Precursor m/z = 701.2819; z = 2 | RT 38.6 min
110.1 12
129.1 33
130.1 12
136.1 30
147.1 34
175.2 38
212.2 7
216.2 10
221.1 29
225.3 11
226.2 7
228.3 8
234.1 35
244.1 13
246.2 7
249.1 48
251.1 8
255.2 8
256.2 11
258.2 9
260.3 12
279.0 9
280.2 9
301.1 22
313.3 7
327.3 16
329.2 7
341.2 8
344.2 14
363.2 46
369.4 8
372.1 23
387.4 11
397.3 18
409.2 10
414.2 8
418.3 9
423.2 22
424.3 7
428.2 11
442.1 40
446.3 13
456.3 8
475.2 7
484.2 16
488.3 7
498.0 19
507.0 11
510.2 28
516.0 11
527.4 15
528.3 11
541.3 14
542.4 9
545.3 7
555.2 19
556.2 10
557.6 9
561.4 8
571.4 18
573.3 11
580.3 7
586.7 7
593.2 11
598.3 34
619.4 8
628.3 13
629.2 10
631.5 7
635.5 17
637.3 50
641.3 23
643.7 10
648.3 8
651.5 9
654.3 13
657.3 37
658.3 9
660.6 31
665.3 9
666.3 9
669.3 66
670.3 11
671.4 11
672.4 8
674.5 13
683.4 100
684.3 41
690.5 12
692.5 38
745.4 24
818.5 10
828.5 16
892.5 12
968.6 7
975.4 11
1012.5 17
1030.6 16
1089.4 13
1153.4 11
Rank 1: [Gln->pyro-Glu]-QHNM[Oxidation]M[Oxidation]FGGSYSK (high)
PTMs: cyclisation to pyroglutamate on the N-terminus, oxidation on M4 and oxidation on M5
Calculated monoisotopic mass: 1400.5489 Da
Error: +0.2 ppm
Bonds covered: 10 of 11
Observed mass: 1400.549 Da
Peak assignments: 110.1 (H immonium), 129.1 (y1-H2O), 136.1 (Y immonium), 147.1 (y1), 221.1 (a2), 234.1 (y2), 249.1 (b2), 363.2 (b3), 397.3 (y3), 484.2 (y4), 510.2 (b4), 541.3 (y5), 580.3 (y6-H2O), 598.3 (y6), 657.3 (b5), 658.3 (b5 iso1), 692.5 (prec-H2O²⁺), 745.4 (y7), 892.5 (y8), 1153.4 (y10)

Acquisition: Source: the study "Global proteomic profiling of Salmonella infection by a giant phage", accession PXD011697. organism=Salmonella phage SPN3US. The sample: material: cells; medium: M9CA medium with glucose. The proteins were cleaved with trypsin. Acquisition was done on Orbitrap Fusion Lumos. Low-resolution MS/MS; allow 0.5 m/z on fragment masses.